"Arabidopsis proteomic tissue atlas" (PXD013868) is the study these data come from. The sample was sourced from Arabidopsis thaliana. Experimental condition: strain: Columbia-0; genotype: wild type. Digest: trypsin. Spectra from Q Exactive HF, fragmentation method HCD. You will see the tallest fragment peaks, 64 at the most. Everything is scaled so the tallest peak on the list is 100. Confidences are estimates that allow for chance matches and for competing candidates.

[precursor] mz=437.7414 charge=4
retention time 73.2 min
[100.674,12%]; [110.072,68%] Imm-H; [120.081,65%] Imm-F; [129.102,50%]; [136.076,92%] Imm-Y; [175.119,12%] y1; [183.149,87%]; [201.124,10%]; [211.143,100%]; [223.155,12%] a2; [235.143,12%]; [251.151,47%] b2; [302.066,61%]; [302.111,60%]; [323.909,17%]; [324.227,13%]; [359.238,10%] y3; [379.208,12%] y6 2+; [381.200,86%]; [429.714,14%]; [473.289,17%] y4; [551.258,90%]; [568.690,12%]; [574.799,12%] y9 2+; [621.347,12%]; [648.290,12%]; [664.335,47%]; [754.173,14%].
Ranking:
1. IHLHVYIDHFNLAR, probability 90%
PTMs: none; Precursor mass error: +2.7 ppm; Cleavages seen: 6 of 13; Measured neutral mass: 1746.936 Da; Order not fixed by the main ion series: I1-H2, L3-V5, Y6-D8, H9-F10, L12-A13